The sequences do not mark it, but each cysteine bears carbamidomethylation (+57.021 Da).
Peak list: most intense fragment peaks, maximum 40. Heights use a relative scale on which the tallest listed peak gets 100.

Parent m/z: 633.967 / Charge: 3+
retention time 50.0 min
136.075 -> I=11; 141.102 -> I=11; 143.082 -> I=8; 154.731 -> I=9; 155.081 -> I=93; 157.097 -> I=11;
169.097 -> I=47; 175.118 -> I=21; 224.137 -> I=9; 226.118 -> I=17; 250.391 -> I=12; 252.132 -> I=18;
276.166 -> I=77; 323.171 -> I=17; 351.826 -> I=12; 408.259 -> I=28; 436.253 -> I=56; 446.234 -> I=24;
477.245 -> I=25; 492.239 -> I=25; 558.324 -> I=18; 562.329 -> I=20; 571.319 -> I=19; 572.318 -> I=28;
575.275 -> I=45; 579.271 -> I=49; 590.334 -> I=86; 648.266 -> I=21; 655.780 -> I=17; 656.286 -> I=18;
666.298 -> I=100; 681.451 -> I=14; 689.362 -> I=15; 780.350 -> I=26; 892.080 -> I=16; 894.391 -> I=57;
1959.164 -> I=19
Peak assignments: 175.118 is y(1), 276.166 is y(2), 492.239 is y(4), 579.271 is y(5), 666.298 is y(6), 780.350 is y(7), 894.391 is y(8), 655.780 is y(12)^2, 155.081 is b(2), 252.132 is b(3), 477.245 is b(6), 590.334 is b(7), 572.318 is b(7)-18, 224.137 is a(3), 562.329 is a(7), 141.102 is internal-PA-28, 169.097 is internal-PA, 226.118 is internal-GPA, 323.171 is internal-PGPA, 436.253 is internal-PGPAL, 656.286 is y(12)^2 13C
Candidates, best first:
1. GPPGPALPATM(ox)NNSSSETR (almost certain, 99%)
Modifications: oxidation on M11
Formula: C77H126N24O30S
Calculated mass: 1898.8792 Da
Explained intensity: 74%
Protein: Condensin complex subunit 2 (NCAPH, Q15003)
Taxon: Homo sapiens

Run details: The sample derives from Homo sapiens. Experimental condition: material: cultured cells; fraction: HILIC fraction 14. The sample was digested using trypsin. The data were collected using HCD fragmentation.